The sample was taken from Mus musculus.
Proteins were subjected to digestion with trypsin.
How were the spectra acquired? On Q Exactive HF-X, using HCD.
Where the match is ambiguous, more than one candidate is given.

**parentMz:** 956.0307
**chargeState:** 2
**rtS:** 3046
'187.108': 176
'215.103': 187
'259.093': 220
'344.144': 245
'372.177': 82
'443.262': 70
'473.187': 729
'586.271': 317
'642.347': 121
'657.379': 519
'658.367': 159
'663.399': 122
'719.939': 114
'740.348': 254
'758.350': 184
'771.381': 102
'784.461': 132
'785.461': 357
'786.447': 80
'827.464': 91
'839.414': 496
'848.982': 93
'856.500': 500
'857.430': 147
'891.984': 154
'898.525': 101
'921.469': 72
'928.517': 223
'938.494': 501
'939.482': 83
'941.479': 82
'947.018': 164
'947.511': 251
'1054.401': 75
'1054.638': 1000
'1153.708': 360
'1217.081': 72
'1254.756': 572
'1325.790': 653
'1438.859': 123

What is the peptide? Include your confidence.
1) DVEEIATVVVAKPRQEK (99%)

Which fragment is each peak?
mz,ion
785.46,y6
856.50,y7
1054.64,y9
1153.71,y10
1254.76,y11
1325.79,y12
663.40,y12++
1438.86,y13
719.94,y13++
784.46,y14++
848.98,y15++
898.53,y16++
215.10,b2
344.14,b3
473.19,b4
586.27,b5
758.35,b7
857.43,b8
740.35,b7-H2O
839.41,b8-H2O
938.49,b9-H2O
187.11,a2
947.02,prec-H2O++
947.51,prec-NH3++
259.09,internal EE
372.18,internal EEI

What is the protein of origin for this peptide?
Protein LLP homolog (Llph, Q9D945), residues 43 to 59.

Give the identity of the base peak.
m/z 1054.638 is labelled y9, which refers to the last 9 residues (VVAKPRQEK), charge 1+.

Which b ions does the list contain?
b2, b3, b4, b5, b7 and b8.

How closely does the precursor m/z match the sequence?
Theory gives m/z 956.0309; the error is then -0.2 ppm.